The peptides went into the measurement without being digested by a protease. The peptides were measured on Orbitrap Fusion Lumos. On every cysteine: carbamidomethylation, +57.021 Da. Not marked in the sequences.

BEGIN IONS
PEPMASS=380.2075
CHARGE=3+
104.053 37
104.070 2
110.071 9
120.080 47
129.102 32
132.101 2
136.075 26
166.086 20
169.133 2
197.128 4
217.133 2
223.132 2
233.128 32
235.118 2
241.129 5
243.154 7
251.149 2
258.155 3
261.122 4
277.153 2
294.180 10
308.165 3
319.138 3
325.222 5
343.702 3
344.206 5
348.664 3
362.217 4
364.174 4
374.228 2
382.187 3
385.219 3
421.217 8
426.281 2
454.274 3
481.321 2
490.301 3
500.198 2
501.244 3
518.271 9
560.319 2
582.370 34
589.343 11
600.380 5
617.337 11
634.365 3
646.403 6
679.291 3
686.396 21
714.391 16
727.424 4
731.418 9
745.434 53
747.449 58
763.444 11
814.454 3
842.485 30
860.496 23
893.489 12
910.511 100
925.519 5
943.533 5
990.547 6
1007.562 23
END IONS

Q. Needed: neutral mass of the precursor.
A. By the relation M = (m/z − 1.00728) × 3, M is 1137.601 Da.

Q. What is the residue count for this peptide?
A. Number of residues: 9.

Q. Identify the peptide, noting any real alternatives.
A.
1. MPYTRPVKF, 0.99

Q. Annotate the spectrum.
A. 166.09: y1; 294.18: y2; 197.13: y3++; 490.30: y4; 646.40: y5; 747.45: y6; 374.23: y6++; 910.51: y7; 1007.56: y8; 277.15: y2-NH3; 893.49: y7-NH3; 990.55: y8-NH3; 233.13: int PY-CO; 258.16: int TR; 261.12: int PY; 325.22: int PVK; 421.22: int YTR; 454.27: int TRPV; 481.32: int RPVK; 518.27: int PYTR; 714.39: int PYTRPV; 104.05: imm(M); 120.08: imm(F); 136.08: imm(Y)

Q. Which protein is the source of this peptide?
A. WD repeat-containing protein 44 (WDR44, Q5JSH3, Homo sapiens), residues 477 to 485.

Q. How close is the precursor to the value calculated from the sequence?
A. m/z calculated: 380.2074. Resulting error: +0.2 ppm.